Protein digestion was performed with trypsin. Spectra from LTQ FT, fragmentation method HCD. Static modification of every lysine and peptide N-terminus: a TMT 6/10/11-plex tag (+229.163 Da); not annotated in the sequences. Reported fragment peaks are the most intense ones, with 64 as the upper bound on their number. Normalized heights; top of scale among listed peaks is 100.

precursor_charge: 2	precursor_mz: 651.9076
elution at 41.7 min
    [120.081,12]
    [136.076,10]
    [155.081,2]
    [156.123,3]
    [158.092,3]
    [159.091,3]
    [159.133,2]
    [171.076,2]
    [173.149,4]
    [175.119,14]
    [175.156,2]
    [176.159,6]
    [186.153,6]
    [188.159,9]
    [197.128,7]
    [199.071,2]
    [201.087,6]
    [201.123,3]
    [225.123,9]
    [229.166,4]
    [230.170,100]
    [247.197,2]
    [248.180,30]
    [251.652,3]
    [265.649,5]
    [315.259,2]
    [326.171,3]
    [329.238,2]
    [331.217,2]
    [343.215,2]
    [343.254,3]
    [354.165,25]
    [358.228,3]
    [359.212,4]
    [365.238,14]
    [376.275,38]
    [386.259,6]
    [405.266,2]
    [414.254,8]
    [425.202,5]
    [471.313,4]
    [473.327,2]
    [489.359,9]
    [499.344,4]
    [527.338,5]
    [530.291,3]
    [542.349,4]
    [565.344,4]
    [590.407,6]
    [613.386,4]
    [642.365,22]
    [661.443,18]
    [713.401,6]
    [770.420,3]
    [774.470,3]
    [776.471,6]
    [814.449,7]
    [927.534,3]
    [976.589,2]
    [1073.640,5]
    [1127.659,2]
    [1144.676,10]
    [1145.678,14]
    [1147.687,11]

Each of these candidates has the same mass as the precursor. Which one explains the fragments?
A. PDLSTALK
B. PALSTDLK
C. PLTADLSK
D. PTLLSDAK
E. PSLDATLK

It is E, PSLDATLK.

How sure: 99%
Identified fragments:
* 230.170 = intact tag
* 376.275 = y1+
* 642.365 = b4+
* 661.443 = y4+
* 489.359 = y2+
* 414.254 = b2+
* 814.449 = b6+
* 590.407 = y3+
* 386.259 = a2+
* 776.471 = y5+
* 713.401 = b5+
* 527.338 = b3+
* 499.344 = a3+
* 927.534 = b7+
* 976.589 = y7+